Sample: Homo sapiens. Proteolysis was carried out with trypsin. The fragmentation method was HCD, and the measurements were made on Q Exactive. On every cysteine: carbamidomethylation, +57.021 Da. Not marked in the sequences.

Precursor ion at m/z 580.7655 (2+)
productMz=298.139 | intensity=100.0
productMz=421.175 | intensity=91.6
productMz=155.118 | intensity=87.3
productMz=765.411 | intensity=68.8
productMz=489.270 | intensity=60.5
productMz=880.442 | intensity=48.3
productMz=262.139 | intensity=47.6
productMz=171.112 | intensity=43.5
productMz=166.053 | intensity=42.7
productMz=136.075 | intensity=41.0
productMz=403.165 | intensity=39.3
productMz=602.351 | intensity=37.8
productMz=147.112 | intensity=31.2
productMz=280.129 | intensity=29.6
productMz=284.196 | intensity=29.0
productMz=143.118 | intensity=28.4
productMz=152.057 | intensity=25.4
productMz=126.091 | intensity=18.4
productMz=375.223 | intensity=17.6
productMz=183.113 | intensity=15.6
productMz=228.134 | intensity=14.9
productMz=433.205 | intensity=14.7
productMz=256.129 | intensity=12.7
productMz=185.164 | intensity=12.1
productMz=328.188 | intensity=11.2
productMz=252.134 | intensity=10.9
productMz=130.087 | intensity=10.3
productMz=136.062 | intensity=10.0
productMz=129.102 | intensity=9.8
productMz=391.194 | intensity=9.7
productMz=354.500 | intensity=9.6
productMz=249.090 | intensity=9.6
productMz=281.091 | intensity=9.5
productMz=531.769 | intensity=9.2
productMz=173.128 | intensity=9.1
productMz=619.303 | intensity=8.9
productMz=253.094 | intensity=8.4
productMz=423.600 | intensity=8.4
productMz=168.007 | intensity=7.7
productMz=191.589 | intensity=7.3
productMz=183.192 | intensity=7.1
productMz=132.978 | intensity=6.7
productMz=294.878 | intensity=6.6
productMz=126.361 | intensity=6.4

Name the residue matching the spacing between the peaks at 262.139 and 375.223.
The match is leucine or isoleucine (L/I): gap 113.084, residue mass 113.084.

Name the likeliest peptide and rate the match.
S[Phospho]LDYLNLDK
Chance of being right: 0.99

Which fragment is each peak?
147.112 → y1
262.139 → y2
375.223 → y3
489.270 → y4
602.351 → y5
765.411 → y6
880.442 → y7
281.091 → b2
129.102 → y1-H2O
130.087 → y1-NH3
183.113 → b2-H3PO4
298.139 → b3-H3PO4
253.094 → a2
531.769 → precursor-H3PO4(2+)
228.134 → internal-LN
136.075 → Imm-Y